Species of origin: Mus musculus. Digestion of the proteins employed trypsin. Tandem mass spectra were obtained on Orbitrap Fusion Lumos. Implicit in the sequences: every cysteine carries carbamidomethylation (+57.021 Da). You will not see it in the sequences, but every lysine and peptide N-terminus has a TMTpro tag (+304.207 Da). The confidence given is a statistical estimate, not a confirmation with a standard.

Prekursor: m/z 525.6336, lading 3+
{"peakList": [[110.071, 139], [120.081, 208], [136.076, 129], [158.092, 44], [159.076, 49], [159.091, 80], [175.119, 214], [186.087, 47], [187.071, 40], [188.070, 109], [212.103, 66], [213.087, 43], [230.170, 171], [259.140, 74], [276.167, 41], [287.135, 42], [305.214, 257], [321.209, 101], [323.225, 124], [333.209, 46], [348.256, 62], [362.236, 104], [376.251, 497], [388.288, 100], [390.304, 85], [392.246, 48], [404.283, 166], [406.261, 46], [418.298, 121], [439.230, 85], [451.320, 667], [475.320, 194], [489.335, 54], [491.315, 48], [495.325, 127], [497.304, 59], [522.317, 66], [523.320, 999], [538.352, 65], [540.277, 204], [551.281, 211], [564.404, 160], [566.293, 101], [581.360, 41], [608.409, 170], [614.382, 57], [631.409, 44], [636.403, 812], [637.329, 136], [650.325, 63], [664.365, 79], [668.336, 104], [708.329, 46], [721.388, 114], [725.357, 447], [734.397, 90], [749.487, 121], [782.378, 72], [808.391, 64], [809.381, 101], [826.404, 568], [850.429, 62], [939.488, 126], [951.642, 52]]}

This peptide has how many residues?
11 amino acid residues.

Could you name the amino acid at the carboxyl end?
That is arginine (R).

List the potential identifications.
- AFIITGQTYTR, high

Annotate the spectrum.
120.081 F immonium, 136.076 Y immonium, 158.092 y1-NH3, 159.076 TG internal, 175.119 y1, 186.087 GQ internal, 259.140 y2-NH3, 276.167 y2, 287.135 TGQ internal, 305.214 cleaved tag, 348.256 a1, 376.251 b1, 439.230 y3, 495.325 a2, 523.320 b2, 540.277 y4, 608.409 a3, 636.403 b3, 650.325 y5-H2O, 668.336 y5, 708.329 y6-NH3, 725.357 y6, 749.487 b4, 808.391 y7-H2O, 809.381 y7-NH3, 826.404 y7, 939.488 y8

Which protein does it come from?
Adenylosuccinate lyase (Adsl, P54822), residues 235 to 245.

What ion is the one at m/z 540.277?
m/z 540.277: y4, the last 4 residues (TYTR), charge 1+.

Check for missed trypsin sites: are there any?
There are none.

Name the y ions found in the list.
y1, y2, y3, y4, y5, y6, y7 and y8.